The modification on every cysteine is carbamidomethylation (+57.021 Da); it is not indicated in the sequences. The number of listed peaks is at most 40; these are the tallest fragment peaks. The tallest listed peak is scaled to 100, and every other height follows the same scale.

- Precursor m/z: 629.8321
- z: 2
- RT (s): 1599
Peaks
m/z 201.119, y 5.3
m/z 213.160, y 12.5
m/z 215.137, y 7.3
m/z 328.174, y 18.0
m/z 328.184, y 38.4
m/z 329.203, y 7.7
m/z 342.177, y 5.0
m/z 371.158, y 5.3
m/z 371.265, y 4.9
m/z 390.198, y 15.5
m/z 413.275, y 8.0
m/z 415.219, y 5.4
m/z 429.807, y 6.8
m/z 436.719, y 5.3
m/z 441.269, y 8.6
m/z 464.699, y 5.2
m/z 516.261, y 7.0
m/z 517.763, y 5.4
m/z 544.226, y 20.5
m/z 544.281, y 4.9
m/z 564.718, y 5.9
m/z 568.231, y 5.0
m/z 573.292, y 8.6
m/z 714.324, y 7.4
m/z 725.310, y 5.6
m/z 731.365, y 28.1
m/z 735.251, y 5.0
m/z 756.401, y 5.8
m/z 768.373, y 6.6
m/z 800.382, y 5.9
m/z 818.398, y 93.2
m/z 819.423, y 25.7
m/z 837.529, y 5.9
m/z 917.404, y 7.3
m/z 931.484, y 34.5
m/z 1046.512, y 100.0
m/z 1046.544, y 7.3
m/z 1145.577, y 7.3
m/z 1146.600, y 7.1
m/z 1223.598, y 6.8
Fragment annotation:
213.160	b2+
328.184	b3+
342.177	internal NNL
390.198	y4+
413.275	a4+
415.219	internal VDIS
441.269	b4+
573.292	y11++
731.365	y7+
800.382	y8-H2O+
818.398	y8+
931.484	y9+
1046.512	y10+
1145.577	y11+
Assignment: IVDISNNLGDAK (0.99)
Elemental formula: C53H91N15O20 | Monoisotopic mass: 1257.6565 Da | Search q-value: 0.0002 | Organism: Caulobacter vibrioides | Order not shown by the fragments: N6-L8, G9-K12

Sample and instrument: Species sampled: Caulobacter vibrioides NA1000. Sample details: strain: NA1000; medium: PYE. The proteins underwent trypsin digestion. Mass spectrometer used: timsTOF Pro.